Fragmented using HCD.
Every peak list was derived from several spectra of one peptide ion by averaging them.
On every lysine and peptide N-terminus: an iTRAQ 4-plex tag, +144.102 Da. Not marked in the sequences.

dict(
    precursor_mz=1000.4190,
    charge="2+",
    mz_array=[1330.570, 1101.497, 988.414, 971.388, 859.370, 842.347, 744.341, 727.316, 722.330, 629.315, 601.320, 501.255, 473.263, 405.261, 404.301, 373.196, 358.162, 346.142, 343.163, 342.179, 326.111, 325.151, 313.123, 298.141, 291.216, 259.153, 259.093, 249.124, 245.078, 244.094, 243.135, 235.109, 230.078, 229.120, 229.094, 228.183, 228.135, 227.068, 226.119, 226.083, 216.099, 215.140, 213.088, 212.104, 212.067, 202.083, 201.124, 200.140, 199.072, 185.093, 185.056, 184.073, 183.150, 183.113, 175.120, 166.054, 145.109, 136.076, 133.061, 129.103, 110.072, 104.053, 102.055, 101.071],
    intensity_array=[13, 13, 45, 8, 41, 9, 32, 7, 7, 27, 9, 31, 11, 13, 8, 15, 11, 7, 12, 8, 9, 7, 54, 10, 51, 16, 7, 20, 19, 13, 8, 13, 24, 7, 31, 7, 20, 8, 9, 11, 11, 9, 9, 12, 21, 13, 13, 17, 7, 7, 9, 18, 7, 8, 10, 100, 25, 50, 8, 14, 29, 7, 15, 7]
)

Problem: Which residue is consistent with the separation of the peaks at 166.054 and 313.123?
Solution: Gap of 147.069 observed, consistent with residue mass 147.068 for phenylalanine (F).

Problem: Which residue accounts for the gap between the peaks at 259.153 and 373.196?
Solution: For a gap of 114.043, the match is asparagine (N), with residue mass 114.043.

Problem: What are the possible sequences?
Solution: {"NNQQDDELDNLEDFM[Oxidation]": "99%"}

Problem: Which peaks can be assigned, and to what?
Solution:
* 101.071 = imm. Q
* 102.055 = imm. E
* 104.053 = imm. M
* 145.109 = cleaved tag
* 166.054 = y1+
* 249.124 = y2-CH4SO+
* 259.153 = b1+
* 313.123 = y2+
* 343.163 = int. LDN
* 358.162 = int. DEL
* 373.196 = b2+
* 473.263 = a3+
* 501.255 = b3+
* 601.320 = a4+
* 629.315 = b4+
* 727.316 = b5-NH3+
* 744.341 = b5+
* 842.347 = b6-NH3+
* 859.370 = b6+
* 971.388 = b7-NH3+
* 988.414 = b7+
* 1101.497 = b8+
* 1330.570 = b10+

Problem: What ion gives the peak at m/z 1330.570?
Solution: You are looking at b10+ at m/z 1330.570, which corresponds to the first 10 residues (NNQQDDELDN), charge 1+.